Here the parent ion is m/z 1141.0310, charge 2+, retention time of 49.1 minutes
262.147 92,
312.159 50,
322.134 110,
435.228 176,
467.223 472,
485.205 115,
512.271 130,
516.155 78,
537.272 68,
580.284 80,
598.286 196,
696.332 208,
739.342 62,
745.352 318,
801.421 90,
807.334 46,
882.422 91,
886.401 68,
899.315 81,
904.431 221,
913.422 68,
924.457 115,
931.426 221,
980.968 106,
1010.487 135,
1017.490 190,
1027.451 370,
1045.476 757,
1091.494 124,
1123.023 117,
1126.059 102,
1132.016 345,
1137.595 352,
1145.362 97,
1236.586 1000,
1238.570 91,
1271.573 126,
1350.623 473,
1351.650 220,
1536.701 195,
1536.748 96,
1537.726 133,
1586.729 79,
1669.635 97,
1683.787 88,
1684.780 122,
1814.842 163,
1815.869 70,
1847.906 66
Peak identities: 467.223 is y3 | 696.332 is y5 | 1010.487 is y8 | 1236.586 is y10 | 1350.623 is y11 | 1536.701 is y12 | 1683.787 is y13 | 322.134 is b3 | 435.228 is b4 | 598.286 is b5 | 745.352 is b6 | 931.426 is b7 | 1045.476 is b8 | 1271.573 is b10 | 1814.842 is b15 | 580.284 is b5-H2O | 913.422 is b7-H2O | 1027.451 is b8-H2O | 1132.016 is precursor-H2O^2+ | 1684.780 is y13 iso1
Sequence: TGYLYFWNPETNVTQYER, very high, 99%
Elemental formula: C106H145N25O32; Error: -0.6 ppm; Intensity explained: 63%; Bonds covered: 9 of 17; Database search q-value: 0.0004; Residues the ladder does not order: T1-Y3, P9-E10, T11-V13, T14-Q15, Y16-R18

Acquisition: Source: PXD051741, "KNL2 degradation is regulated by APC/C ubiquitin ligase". Biological source: Arabidopsis thaliana. Experimental condition: extract: IgG bead affinity purification, in-gel tryptic digest. Digestion enzyme: trypsin. Source instrument: maXis.